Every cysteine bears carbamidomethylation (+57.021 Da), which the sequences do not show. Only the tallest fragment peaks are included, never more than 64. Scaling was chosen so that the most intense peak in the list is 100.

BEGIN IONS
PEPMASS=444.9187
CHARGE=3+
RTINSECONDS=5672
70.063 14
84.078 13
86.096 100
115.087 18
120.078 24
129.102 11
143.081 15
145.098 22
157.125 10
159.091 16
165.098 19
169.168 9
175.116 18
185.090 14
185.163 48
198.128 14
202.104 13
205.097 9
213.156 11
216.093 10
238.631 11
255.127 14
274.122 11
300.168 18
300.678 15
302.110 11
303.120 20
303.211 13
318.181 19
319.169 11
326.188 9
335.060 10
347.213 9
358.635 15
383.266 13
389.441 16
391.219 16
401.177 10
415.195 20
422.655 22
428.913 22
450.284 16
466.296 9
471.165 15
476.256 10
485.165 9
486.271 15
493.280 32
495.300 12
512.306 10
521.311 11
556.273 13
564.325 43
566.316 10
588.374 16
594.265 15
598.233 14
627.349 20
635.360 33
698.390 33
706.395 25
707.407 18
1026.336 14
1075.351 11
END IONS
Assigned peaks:
  175.12 y1+
  493.28 y3+
  564.33 y4+
  635.36 y5+
  318.18 y5++
  706.40 y6+
  213.16 b2+
  627.35 b5+
  698.39 b6+
  165.10 y2-NH3++
  476.26 y3-NH3+
  238.63 y3-NH3++
  185.16 a2+
  115.09 internal-AA-CO
  143.08 internal-AA
  300.17 internal-WL
  302.11 internal-DW
  401.18 internal-VDW
  415.20 internal-DWL
  86.10 imm. L/I
  120.08 imm. F
  159.09 imm. W
Likeliest peptide: IVDWLAAAFK[Carbamyl]R
Assignment confidence: 90%
Formula: C63H97N17O15
Intensity explained: 49%
Bonds covered: 6 of 10
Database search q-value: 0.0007
Neutral mass: 1331.734 Da
Order not fixed by the main ion series: I1-V2, D3-L5, F9-K10

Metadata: Sample organism: Morus alba. The sample: material: suspension culture cells; extract: total protein, phenol extraction, tryptic digest. The digesting enzyme was trypsin. Fragment spectra were generated by CID and measured on 6550 iFunnel Q-TOF LC/MS.